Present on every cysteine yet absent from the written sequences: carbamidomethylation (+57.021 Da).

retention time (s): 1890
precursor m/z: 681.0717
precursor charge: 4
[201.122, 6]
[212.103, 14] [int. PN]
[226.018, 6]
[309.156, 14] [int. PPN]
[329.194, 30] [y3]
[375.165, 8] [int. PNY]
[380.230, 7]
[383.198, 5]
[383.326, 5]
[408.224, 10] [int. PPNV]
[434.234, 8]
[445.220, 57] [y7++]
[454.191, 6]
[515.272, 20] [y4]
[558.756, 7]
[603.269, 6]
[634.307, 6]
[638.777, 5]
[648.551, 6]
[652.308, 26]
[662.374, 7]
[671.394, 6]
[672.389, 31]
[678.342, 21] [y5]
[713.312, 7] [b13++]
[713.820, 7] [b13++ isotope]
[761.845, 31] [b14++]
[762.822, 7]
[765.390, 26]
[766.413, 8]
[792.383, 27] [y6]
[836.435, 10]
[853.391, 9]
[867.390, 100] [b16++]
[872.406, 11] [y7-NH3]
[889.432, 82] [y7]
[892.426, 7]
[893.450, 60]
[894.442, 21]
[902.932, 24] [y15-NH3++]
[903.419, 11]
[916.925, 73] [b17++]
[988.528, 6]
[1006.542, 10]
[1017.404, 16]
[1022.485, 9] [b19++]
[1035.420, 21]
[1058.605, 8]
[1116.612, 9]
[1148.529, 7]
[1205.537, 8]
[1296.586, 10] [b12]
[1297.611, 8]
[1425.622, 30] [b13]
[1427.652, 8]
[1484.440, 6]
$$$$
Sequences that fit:
#1 DYVGHGIGTQMHEPPNVPNYWPGR	90%
Mods: none
Formula: C122H173N35O35S
Precursor mass error: +0.8 ppm
From protein: Methionine aminopeptidase (map, A0A0D8FXP9)
Position in protein: 163-186
Precursor neutral mass: 2720.258 Da
Order not fixed by the main ion series: D1-H12, P15-N16, P22-R24

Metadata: Taxon: Ferrimicrobium acidiphilum DSM 19497. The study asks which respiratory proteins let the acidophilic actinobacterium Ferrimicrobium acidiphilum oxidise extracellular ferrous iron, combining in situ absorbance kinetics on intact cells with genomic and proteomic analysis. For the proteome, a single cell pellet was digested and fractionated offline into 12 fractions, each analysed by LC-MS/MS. Conditions of this sample: strain: DSM 19497; material: cells. The digest was prepared with trypsin. Fragmentation by HCD; spectra measured on Orbitrap Fusion.